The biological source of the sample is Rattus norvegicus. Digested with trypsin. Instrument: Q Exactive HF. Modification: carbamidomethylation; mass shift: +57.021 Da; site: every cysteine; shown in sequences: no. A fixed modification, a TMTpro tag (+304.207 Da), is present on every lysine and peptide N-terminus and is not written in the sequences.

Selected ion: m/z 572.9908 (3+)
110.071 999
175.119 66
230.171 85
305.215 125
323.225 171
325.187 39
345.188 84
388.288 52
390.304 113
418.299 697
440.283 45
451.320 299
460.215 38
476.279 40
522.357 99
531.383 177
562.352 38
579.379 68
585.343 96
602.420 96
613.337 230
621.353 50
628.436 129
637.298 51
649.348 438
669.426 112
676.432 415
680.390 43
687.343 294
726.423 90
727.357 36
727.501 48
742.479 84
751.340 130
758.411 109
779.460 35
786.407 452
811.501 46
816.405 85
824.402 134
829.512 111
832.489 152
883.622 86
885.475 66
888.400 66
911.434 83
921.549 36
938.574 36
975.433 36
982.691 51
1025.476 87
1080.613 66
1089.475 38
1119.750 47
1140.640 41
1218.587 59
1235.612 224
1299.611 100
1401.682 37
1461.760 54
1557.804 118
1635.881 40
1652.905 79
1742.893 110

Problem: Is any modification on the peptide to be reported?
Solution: Modifications to report: none.

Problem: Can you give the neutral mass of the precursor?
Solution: Result 1715.951 Da; calc: (m/z − 1.00728) × 3.

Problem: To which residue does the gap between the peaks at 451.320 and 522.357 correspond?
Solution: The gap is 71.037, which matches alanine (A), residue mass 71.037.

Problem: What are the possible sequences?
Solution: {"TGGEHVYFAK": 0.99}

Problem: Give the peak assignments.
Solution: 110.071 immonium H, 786.407 b5, 649.348 b4, 451.320 y1, 832.489 y4, 305.215 intact tag, 669.426 y3, 758.411 a5, 522.357 y2, 885.475 b6, 621.353 a4
Likely also present: IPLNSHNLDM[Oxidation]SR, 3+, precursor 572.97. Ions: 175.119 y1, 628.436 b3, 637.298 y5, 742.479 b4, 751.340 y6, 829.512 b5, 888.400 y7, 975.433 y8, 1080.613 b7, 1089.475 y9, 1299.611 y11